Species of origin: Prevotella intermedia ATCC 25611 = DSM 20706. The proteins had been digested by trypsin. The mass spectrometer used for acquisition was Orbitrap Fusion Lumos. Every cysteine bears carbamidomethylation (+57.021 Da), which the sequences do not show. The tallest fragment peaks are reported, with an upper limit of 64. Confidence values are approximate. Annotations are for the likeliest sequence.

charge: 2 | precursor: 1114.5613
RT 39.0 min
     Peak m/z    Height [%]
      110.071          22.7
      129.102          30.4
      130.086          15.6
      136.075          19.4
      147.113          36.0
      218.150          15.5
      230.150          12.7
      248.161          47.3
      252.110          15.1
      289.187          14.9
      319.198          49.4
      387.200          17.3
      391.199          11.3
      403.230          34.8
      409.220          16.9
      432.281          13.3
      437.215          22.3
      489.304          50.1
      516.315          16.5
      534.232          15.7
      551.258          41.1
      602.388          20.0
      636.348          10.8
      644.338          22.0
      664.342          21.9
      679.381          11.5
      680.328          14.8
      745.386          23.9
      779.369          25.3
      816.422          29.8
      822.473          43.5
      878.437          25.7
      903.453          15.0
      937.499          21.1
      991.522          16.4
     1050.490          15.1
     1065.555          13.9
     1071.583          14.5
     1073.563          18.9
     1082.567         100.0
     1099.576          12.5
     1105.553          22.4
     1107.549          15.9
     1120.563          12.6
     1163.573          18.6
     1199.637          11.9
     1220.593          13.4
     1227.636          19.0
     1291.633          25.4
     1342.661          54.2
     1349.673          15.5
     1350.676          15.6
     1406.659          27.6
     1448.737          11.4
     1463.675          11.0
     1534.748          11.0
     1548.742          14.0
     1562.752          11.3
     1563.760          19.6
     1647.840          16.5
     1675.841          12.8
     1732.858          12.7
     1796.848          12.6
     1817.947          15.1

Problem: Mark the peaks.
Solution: 147.113 [y1+], 248.161 [y2+], 319.198 [y3+], 432.281 [y4+], 489.304 [y5+], 602.388 [y6+], 822.473 [y8+], 937.499 [y9+], 1065.555 [y11+], 387.200 [b3+], 644.338 [b6+], 745.386 [b7+], 816.422 [b8+], 903.453 [b9+], 1050.490 [b10+], 1163.573 [b11+], 1220.593 [b12+], 1291.633 [b13+], 1406.659 [b14+], 1463.675 [b15+], 1796.848 [b18+], 129.102 [y1-H2O+], 130.086 [y1-NH3+], 230.150 [y2-H2O+], 1099.576 [b11-CH4SO+], 1227.636 [b13-CH4SO+], 1342.661 [b14-CH4SO+], 1562.752 [b16-CH4SO+], 1732.858 [b18-CH4SO+], 1082.567 [p-CH4SO++], 1105.553 [p-H2O++], 391.199 [int. GYLG], 136.075 [imm(Y)], 1563.760 [b16-CH4SO+ isotope]

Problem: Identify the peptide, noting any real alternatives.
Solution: {"RTEGSITASM(+15.99)LGAN(+0.98)GYLGIATK": "confident, 99%"}

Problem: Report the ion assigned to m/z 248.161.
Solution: Ion: y2+. m/z: 248.161. Corresponds to the last 2 residues (TK), charge 1+.